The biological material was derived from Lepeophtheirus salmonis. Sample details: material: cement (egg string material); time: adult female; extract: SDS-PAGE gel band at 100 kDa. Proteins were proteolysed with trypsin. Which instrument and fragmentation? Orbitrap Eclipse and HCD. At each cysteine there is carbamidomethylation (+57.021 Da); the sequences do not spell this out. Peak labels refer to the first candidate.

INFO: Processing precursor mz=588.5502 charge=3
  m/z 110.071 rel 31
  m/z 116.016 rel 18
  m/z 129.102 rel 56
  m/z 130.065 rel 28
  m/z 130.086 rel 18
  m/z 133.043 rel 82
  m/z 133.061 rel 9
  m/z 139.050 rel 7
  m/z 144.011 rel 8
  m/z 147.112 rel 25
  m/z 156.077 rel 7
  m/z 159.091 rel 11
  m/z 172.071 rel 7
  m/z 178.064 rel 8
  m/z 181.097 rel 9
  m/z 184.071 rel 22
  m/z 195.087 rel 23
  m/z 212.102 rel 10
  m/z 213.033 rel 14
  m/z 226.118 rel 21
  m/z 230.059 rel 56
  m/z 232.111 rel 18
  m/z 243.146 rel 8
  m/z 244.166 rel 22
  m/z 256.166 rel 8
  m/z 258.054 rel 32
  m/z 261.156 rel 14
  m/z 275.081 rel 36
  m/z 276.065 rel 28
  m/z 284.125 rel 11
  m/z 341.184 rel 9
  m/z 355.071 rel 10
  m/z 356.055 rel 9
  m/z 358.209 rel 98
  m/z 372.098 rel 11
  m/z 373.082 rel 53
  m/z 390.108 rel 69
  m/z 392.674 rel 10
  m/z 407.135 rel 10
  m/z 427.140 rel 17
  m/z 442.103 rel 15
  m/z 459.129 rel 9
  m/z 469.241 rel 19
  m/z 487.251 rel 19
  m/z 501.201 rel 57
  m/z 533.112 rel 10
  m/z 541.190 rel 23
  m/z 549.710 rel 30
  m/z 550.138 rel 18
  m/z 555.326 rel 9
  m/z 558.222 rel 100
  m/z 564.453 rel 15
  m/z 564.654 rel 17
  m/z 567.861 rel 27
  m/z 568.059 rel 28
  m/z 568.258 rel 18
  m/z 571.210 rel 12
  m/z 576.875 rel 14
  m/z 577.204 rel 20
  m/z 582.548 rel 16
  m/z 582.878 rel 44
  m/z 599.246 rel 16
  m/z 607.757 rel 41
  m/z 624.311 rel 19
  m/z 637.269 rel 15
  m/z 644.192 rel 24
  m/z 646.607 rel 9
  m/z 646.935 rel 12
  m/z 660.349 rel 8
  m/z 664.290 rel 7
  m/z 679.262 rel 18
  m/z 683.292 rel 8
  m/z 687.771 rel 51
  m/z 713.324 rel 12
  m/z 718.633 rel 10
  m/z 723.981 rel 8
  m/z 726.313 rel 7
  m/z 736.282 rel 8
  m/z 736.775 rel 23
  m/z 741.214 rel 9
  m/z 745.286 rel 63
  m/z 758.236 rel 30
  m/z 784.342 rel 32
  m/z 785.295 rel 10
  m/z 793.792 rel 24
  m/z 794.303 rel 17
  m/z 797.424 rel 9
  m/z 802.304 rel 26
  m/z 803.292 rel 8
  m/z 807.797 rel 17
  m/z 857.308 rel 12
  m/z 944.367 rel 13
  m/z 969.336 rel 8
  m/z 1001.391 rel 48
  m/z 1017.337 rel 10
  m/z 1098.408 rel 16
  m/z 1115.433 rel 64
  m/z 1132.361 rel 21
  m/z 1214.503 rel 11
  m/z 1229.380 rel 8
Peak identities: 110.071: Imm-H | 129.102: y1-H2O | 130.086: y1-NH3 | 133.043: a1 | 147.112: y1 | 172.071: internal NG | 212.102: internal PN | 243.146: y2-H2O | 258.054: b2-NH3 | 261.156: y2 | 275.081: b2 | 276.065: internal DC | 341.184: y3-NH3 | 358.209: y3 | 372.098: b3-H2O | 373.082: b3-NH3 | 390.108: b3 | 392.674: y6 2+ | 427.140: internal CHE | 469.241: y4-H2O | 487.251: y4 | 501.201: y8 2+ | 533.112: b4-NH3 | 549.710: y9-NH3 2+ | 550.138: b4 | 558.222: y9 2+ | 582.548: parent-H2O 3+ | 582.878: parent-NH3 3+ | 599.246: y10-NH3 2+ | 607.757: y10 2+ | 624.311: y5 | 679.262: y11-NH3 2+ | 687.771: y11 2+ | 736.282: y12-H2O 2+ | 736.775: y12-NH3 2+ | 745.286: y12 2+ | 784.342: y6 | 793.792: y13-NH3 2+ | 802.304: y13 2+ | 944.367: y7 | 1001.391: y8 | 1098.408: y9-NH3 | 1115.433: y9 | 1214.503: y10
Assignment: CNDCVNGCCHEPNK (confident)
PTMs: only the fixed ones
Calculated monoisotopic mass: 1762.6280 Da
Matched intensity: 63%
Bond coverage: 13 of 13
Neutral mass: 1762.629 Da
Order not fixed by the main ion series: none